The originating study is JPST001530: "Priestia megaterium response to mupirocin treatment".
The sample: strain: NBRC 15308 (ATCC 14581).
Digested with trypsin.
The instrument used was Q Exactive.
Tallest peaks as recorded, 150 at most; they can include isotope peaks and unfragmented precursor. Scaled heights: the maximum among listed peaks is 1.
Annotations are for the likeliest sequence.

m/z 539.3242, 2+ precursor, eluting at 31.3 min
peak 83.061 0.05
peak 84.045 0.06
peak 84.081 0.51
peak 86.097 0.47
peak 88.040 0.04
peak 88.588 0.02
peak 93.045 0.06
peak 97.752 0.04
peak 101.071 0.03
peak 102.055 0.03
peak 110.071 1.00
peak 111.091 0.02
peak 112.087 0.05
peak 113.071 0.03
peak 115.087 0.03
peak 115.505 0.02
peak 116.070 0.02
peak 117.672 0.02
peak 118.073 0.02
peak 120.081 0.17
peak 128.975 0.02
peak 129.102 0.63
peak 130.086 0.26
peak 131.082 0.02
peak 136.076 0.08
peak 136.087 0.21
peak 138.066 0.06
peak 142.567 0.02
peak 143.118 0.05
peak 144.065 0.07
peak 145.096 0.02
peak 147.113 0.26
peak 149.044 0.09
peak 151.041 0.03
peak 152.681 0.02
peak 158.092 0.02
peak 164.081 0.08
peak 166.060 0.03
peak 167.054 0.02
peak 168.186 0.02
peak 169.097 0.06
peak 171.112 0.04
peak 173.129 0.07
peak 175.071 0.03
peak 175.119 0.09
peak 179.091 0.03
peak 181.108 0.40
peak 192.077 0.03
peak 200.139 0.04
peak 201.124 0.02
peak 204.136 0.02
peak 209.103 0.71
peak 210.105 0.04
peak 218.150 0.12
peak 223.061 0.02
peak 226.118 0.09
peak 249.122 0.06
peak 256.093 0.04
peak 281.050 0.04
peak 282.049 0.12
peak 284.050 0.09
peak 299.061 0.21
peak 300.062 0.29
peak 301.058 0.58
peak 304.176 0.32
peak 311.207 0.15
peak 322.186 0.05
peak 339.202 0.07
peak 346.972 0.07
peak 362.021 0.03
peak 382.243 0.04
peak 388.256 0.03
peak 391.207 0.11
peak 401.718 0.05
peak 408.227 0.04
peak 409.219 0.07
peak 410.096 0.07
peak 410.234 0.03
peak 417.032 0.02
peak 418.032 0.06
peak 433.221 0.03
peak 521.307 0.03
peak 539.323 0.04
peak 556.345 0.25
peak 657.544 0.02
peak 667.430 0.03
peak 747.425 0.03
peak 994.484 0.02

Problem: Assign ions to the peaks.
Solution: 84.081 -> K-NH3 immonium, 86.097 -> L/I immonium, 110.071 -> H immonium, 129.102 -> y1-H2O, 130.086 -> y1-NH3, 143.118 -> internal GI-CO, 147.113 -> y1, 169.097 -> internal PA, 171.112 -> internal GI, 181.108 -> a2, 200.139 -> y2-H2O, 201.124 -> y2-NH3, 209.103 -> b2, 210.105 -> b2 isotope, 218.150 -> y2, 226.118 -> internal PAG, 304.176 -> b3-H2O, 322.186 -> b3, 339.202 -> internal IPAG, 388.256 -> y4, 391.207 -> b4-H2O, 409.219 -> b4, 539.323 -> parent²⁺, 556.345 -> y6

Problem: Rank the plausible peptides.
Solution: HAISIPAGIAK [99%]

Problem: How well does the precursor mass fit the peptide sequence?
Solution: With a calculated m/z of 539.3244, the error comes to -0.4 ppm.

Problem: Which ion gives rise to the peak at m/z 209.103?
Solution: The annotation at m/z 209.103 is b2, which stands for the first 2 residues (HA), charge 1+.